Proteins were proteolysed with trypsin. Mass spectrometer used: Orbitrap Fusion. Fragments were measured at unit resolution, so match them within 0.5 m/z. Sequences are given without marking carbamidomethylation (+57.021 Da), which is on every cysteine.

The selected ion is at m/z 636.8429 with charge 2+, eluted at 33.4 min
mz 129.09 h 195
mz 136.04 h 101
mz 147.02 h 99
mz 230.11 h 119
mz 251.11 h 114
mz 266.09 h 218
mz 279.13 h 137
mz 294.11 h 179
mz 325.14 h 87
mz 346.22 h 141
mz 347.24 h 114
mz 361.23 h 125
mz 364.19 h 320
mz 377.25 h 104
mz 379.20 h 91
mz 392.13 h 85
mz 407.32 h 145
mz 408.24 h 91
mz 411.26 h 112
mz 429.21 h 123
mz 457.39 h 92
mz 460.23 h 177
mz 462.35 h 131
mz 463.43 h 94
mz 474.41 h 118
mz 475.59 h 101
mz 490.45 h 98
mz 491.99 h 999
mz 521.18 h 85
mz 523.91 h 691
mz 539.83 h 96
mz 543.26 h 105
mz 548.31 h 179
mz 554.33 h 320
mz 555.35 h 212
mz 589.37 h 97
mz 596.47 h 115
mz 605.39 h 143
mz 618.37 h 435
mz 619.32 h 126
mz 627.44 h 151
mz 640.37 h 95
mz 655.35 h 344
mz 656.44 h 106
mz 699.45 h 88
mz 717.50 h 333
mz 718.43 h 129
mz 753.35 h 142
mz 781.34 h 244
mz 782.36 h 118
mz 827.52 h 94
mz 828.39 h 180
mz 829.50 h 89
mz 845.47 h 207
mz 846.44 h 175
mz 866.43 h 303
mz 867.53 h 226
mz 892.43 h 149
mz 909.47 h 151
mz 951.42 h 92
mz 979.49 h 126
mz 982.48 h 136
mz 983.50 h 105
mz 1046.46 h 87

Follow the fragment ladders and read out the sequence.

Precursor (2+) at m/z 636.8429: neutral mass 1271.671 Da.

y series from the C-terminal end, starting value H2O + H+ (19.018):
y1 147.02: +128.00 = K/Q
y2 294.11: +147.09 = perhaps F, or M(+15.99)
y3 407.32: +113.21 = L/I
y4 521.18: +113.86 = N
y5 618.37: +97.19 = P
y6 781.34: +162.97 = Y
y7 909.47: +128.13 = K/Q
y8 1046.46: +136.99 = H
Subtract the last y ion from the whole peptide (MH+): 226.22 = a gap, perhaps E + P, or L/I + L/I

b ions: N-terminus first, starting mass one proton (1.007):
b? 364.19: +363.18 = residues not identified by this step
b? 655.35: +291.16 = a gap, perhaps C(+57.02) + M, or K/Q + Y
b? 866.43: +211.08 = a gap, perhaps N + P
b? 979.49: +113.06 = L/I
From the final b ion to the whole peptide (MH+ minus water): 275.18 = a gap, perhaps C(+57.02) + D, or F + K/Q, or K/Q + M(+15.99)

The steps fix <gap 226.22>H(K/Q)YPNL<gap 147.09>(K/Q), where a mass stands for residues that they leave open. I and L are not distinguished.

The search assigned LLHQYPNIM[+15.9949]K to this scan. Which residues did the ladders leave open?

226.22: LL, 226.168 by calculation
147.09: M[+15.9949], 147.035 by calculation
The peptide's calculated mass is 1271.670 Da.

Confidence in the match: firm
Assigned peaks: 129.09 = y1-H2O, 136.04 = imm Y, 147.02 = y1, 294.11 = y2, 346.22 = b3-H2O, 364.19 = b3, 407.32 = y3, 521.18 = y4, 523.91 = y8++, 618.37 = y5, 619.32 = y5 iso1, 655.35 = b5, 656.44 = b5 iso1, 781.34 = y6, 782.36 = y6 iso1, 866.43 = b7, 892.43 = y7-NH3, 909.47 = y7, 979.49 = b8, 1046.46 = y8